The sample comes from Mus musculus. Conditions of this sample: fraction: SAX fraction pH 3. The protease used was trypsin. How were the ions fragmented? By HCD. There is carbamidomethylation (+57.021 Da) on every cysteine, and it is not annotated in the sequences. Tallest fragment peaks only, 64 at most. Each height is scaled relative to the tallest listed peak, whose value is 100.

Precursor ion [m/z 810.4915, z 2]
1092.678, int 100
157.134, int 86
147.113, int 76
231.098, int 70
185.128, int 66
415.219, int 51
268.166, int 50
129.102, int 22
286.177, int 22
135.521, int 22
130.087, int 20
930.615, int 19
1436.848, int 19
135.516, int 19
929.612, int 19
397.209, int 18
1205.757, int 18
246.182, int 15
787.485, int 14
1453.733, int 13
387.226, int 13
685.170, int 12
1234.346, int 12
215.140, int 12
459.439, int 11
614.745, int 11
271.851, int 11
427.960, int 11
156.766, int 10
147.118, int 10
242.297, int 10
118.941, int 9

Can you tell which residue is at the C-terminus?
Lysine (K)

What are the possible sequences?
#1 AITEIYLTRLLSVK - 0.99

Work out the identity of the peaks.
y1-H2O 129.102 | y1-NH3 130.087 | y1 147.113 | a2 157.134 | b2 185.128 | internal IT 215.140 | internal TE 231.098 | y2 246.182 | b3-H2O 268.166 | b3 286.177 | a4 387.226 | b4-H2O 397.209 | b4 415.219 | y8 929.612 | y8 isotope 930.615 | y9 1092.678 | y10 1205.757

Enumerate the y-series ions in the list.
y1, y2, y8, y9 and y10.